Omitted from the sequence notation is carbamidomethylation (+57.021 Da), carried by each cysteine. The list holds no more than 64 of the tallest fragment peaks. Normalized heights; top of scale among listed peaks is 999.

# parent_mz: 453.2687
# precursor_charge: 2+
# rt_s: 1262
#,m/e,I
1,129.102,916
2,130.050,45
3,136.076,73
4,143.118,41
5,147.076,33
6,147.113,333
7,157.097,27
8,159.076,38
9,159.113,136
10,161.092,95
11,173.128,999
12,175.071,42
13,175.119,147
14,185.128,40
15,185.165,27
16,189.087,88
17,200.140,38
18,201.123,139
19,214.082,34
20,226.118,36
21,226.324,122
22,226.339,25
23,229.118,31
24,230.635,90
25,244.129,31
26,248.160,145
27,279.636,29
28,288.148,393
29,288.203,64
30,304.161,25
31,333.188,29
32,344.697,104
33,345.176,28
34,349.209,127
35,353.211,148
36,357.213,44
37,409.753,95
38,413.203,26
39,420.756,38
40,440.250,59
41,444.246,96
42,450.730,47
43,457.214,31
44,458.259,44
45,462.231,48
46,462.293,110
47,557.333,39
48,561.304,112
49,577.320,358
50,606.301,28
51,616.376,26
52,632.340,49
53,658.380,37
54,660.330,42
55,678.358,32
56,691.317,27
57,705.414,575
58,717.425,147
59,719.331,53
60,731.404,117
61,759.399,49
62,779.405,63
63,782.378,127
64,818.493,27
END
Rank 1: SLKDITTK [confident, 99%]
PTMs: none
Calculated monoisotopic mass: 904.5229 Da
Explained intensity: 61%
Backbone bonds with an ion: 7 of 7
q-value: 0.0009
Fragment annotation:
- 173.128: a2
- 129.102: y1-H2O
- 705.414: y6
- 577.320: y5
- 147.113: y1
- 353.211: y6++
- 248.160: y2
- 201.123: b2
- 349.209: y3
- 462.293: y4
- 344.697: y6-NH3++
- 444.246: b4
- 409.753: y7++
- 458.259: internal KDIT
- 357.213: internal LKD
- 557.333: b5
- 658.380: b6
- 229.118: internal DI
- 244.129: internal KD
- 818.493: y7

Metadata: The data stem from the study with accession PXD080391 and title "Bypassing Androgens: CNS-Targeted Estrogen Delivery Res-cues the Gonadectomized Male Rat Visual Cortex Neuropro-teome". Taxon: Rattus norvegicus. Proteins were cut into peptides with trypsin. MS/MS acquired on Orbitrap Exploris 480.